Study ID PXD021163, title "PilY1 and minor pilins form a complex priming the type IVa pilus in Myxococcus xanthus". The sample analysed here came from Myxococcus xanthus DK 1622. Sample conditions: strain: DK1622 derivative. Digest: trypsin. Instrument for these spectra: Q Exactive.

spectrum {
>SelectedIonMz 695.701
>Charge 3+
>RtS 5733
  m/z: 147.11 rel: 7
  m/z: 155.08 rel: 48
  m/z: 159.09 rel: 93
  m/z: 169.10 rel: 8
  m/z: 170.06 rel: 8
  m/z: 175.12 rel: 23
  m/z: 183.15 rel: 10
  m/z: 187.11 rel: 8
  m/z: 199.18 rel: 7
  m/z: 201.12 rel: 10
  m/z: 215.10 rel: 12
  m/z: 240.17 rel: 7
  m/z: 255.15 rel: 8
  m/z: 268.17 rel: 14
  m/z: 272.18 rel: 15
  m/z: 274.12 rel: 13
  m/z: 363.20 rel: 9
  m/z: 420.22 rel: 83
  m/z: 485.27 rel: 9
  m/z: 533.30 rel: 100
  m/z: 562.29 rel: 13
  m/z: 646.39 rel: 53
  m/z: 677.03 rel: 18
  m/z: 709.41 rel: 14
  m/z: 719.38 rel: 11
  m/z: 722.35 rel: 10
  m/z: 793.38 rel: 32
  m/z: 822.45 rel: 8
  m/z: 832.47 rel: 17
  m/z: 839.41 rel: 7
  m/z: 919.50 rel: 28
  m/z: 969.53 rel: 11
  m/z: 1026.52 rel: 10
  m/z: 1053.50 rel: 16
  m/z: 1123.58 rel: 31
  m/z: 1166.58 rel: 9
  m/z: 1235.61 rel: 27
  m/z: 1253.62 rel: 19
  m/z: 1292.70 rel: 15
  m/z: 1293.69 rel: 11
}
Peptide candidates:
  VDIAEGHAPYLSWILGSTR, fairly high, 90%
Share of listed intensity explained: 69%
Bonds covered: 11 of 18
Protein's organism: Myxococcus xanthus
Neutral mass: 2084.081 Da
Residues the ladder does not order: V1-D2, I3-H7, P9-Y10, S17-T18
Explained peaks: y5 = 533.30 | imm W = 159.09 | y4 = 420.22 | y6 = 646.39 | b8 = 793.38 | y8 = 919.50 | b12-H2O = 1235.61 | y1 = 175.12 | b12 = 1253.62 | y7 = 832.47 | b10 = 1053.50 | y11 = 1292.70 | internal SW = 274.12 | b2 = 215.10 | b7 = 722.35 | internal LS = 201.12 | y3 = 363.20 | b11 = 1166.58 | a2 = 187.11 | internal AP = 169.10